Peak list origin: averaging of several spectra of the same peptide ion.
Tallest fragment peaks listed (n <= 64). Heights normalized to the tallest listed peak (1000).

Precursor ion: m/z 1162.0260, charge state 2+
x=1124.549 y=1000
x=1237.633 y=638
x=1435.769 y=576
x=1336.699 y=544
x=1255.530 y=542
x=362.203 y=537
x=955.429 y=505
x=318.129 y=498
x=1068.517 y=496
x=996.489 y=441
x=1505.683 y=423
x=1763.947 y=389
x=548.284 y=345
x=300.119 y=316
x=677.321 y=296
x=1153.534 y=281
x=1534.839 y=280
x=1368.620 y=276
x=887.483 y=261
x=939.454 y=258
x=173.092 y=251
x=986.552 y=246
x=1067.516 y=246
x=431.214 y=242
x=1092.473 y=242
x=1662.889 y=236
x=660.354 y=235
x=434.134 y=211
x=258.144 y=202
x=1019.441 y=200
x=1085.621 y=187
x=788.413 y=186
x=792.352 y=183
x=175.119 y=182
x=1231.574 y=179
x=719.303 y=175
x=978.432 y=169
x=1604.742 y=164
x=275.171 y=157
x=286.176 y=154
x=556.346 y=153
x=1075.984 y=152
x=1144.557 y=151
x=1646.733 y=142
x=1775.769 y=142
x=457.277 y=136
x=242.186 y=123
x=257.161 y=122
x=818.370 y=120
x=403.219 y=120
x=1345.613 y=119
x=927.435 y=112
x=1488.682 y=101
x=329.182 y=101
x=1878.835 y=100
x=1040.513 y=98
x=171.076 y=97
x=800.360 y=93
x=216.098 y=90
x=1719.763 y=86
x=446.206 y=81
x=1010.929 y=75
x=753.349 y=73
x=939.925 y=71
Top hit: TAIC[Carbamidomethyl]GTDVHIYNWDEWSQK
Match probability: 0.99
Modified residues: carbamidomethylation on C4
Backbone bonds with an ion: 15 of 18
Taxon: Escherichia coli
Residues the ladder does not order: T1-A2, G5-T6, Q18-K19
Labelled peaks:
275.171,y2
362.203,y3
548.284,y4
677.321,y5
792.352,y6
978.432,y7
1092.473,y8
1255.530,y9
1368.620,y10
1505.683,y11
753.349,y11++
1604.742,y12
1719.763,y13
1019.441,y16++
1075.984,y17++
173.092,b2
286.176,b3
446.206,b4
719.303,b7
818.370,b8
955.429,b9
1068.517,b10
1231.574,b11
1345.613,b12
1646.733,b14
1775.769,b15
257.161,y2-H2O
258.144,y2-NH3
1010.929,y16-NH3++
800.360,b8-H2O
927.435,a9
1040.513,a10
216.098,internal-SQ
434.134,internal-C[Carbamidomethyl]GTD

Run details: Biological source: Escherichia coli. Fragmentation was carried out by HCD.